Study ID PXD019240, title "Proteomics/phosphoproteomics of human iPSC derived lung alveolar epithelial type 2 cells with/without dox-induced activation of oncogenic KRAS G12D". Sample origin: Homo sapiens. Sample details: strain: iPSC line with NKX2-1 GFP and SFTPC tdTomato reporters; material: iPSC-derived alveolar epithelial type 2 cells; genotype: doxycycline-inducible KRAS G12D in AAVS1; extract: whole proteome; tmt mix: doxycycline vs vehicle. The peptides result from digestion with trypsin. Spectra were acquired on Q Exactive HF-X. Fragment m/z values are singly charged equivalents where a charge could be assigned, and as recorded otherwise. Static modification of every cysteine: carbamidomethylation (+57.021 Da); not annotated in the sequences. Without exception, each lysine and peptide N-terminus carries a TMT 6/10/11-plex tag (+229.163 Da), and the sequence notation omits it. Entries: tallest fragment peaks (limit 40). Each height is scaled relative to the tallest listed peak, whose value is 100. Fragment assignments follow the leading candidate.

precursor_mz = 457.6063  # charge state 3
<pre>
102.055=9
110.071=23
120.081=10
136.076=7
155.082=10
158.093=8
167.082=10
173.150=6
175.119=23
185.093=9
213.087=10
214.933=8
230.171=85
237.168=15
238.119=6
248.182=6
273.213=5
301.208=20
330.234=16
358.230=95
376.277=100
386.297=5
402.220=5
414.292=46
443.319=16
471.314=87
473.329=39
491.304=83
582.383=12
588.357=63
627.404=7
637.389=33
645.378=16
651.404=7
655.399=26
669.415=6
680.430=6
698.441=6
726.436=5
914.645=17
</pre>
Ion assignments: y(1) +K at 376.277; y(2) +D at 491.304; y(3) +P at 588.357; y(4) +G at 645.378; b(1) +Q at 358.230; b(2) +L at 471.314; b(4) +PS at 655.399; b(5) +A at 726.436; b(4)-H2O at 637.389; a(1) at 330.234; a(2) at 443.319; a(4) at 627.404; a(5) at 698.441; int. GP at 155.082; int. PS-H2O at 167.082; int. PS at 185.093; int. PD at 213.087; tag ion at 230.171
Proposed peptide: QLPSAGPDK - 99%
Modified residues: only the fixed ones
Elemental formula: C55[13C]8H105N13[15N]2O18
Calculated monoisotopic mass: 1369.7971 Da
Precursor mass error: -0.0 ppm
Share of listed intensity explained: 70%
From protein: Alpha-endosulfine (ENSA, O43768)
Protein positions: 81-89
Species: Homo sapiens